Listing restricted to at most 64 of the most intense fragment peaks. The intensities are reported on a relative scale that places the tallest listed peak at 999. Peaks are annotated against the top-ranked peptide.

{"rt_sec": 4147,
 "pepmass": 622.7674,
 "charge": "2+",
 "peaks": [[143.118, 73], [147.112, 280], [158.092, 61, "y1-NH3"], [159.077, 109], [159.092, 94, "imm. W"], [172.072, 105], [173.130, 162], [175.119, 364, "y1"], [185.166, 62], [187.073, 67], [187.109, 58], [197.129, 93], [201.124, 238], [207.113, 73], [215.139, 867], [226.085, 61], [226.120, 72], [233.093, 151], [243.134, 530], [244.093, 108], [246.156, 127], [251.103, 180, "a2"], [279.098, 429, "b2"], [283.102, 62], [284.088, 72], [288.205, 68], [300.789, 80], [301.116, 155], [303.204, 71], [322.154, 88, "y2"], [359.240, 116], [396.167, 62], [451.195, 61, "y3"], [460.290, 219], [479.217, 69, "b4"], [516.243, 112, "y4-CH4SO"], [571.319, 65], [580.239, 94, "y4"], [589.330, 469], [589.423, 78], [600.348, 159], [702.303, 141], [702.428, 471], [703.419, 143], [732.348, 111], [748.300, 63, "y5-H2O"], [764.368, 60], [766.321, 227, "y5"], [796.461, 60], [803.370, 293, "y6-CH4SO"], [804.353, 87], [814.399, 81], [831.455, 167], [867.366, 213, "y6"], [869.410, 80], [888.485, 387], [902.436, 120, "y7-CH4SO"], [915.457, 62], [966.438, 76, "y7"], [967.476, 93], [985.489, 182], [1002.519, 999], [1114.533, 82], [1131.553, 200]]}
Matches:
* YDVTWEEM[Oxidation]R [99%]
Modified residues: oxidation on M8
Calculated monoisotopic mass: 1243.5179 Da
Intensity explained: 23%
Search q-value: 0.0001
From protein: ER membrane protein complex subunit 2 (Emc2, B0BNG0)
Observed mass: 1243.520 Da
Probable co-eluting peptide: LENGEIETIAR/2 at m/z 622.83, with b2 243.134, y2 246.156, y3 359.240, y4 460.290, y5 589.330, y7 831.455, y9 1002.519

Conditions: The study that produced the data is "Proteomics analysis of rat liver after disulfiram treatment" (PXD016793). The sample originates from Rattus norvegicus. The sample: strain: Sprague-Dawley; material: liver; treatment: none (standard diet alone); dose: 0 mg/kg body weight; medium: standard diet; time: 12 weeks. Protease used: trypsin. Fragmentation by HCD; spectra measured on Q Exactive.